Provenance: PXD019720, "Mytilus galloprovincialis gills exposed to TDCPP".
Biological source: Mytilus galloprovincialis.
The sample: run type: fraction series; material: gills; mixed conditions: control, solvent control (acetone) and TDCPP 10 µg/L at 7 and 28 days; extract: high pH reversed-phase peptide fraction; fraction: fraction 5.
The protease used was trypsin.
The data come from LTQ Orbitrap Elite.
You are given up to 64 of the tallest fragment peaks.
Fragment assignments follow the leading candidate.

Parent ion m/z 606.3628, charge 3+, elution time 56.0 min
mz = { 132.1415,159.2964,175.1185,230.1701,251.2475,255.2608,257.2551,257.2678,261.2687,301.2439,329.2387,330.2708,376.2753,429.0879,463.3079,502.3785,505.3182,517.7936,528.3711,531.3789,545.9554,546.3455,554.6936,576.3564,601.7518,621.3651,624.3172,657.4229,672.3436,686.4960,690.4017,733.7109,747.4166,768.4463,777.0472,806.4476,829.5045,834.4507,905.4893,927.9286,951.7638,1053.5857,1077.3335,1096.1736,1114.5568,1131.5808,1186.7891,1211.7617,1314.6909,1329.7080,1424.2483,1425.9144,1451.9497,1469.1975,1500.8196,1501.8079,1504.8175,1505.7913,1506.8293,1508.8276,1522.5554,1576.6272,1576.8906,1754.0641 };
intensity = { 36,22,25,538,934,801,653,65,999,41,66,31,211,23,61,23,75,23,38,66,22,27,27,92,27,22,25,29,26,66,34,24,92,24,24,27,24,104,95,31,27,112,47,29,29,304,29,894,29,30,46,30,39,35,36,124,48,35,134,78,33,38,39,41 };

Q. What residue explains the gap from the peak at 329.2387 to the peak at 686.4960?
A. The match is lysine (K) with a TMT 6/10/11-plex tag: gap 357.2573, residue mass 357.2579.

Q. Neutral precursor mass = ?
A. Applying (m/z − 1.00728) × 3 yields 1816.067 Da.

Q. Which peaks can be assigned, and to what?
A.
376.28 → y1 +K(tmt)
505.32 → y2 +E
576.36 → y3 +A
690.40 → y4 +N
747.42 → y5 +G
834.45 → y6 +S
905.49 → y7 +A
1131.58 → y9 +PE
329.24 → b1 +(tmt)-V
686.50 → b2 +K(tmt)
621.37 → b8(2+)
1114.56 → y9-NH3
301.24 → a1
230.17 → cleaved tag

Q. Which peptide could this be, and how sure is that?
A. (tmt)-VK(tmt)PEASGNAEK(tmt)
Confidence in the match: 99%

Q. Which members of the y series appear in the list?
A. y1, y2, y3, y4, y5, y6, y7 and y9.

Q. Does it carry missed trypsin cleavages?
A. None were missed.

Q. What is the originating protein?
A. Uncharacterized protein (MGAL_10B005064, A0A8B6BUP0), residues 216 to 226; it is shared, with other genes numbering 1.